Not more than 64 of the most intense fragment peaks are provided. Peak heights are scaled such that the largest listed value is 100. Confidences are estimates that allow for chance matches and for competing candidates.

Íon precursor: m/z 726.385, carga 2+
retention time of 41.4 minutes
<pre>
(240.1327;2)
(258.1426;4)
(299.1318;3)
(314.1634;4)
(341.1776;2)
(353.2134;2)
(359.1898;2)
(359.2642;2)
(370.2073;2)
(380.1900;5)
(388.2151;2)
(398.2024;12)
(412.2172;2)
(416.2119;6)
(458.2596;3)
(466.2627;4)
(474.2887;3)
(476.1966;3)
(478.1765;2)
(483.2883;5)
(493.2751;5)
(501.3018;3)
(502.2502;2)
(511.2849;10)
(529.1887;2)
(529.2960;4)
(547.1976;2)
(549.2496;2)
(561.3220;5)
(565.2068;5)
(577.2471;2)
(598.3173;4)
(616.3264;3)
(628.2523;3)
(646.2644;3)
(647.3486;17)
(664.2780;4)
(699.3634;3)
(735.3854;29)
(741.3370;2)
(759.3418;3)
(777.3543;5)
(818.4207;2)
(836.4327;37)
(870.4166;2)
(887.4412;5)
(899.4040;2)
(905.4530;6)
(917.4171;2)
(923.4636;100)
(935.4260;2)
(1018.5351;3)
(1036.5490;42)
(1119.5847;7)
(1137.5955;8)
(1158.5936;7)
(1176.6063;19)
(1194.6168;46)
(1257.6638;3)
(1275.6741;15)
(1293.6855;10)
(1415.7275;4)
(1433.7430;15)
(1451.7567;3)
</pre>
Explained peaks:
y3 +VIK 359.2642
y4 +D 474.2887
y5 +S 561.3220
y7 +SS 735.3854
y8 +T 836.4327
y9 +S 923.4636
y10 +L 1036.5490
y11 +T 1137.5955
y12 +G 1194.6168
y13 +V 1293.6855
y13++ 647.3486
b3 +SAV 258.1426
b5 +GT 416.2119
b6 +L 529.2960
b7 +S 616.3264
y7-H2O++ 359.1898
y8-H2O 818.4207
y9-H2O 905.4530
y10-H2O 1018.5351
y11-H2O 1119.5847
y12-H2O 1176.6063
y13-H2O 1275.6741
b3-H2O 240.1327
b5-H2O 398.2024
b6-H2O 511.2849
b7-H2O 598.3173
b8-H2O 699.3634
a5 388.2151
a6 501.3018
p 1451.7567
Ranking: {"SAVGTLSTSSSDVIK": 0.99}
PTMs: none
Calculated mass: 1450.7515 Da
Intensity explained: 77%
Cleavages seen: 10 of 14
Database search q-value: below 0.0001
Source protein: Integrin beta (LOC113045364, A0A6P6JQF9)
Residues: 344-358
Neutral mass: 1450.755 Da

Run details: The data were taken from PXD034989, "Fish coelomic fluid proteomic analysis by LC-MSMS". Protein digestion was performed with trypsin. Spectra from timsTOF Pro.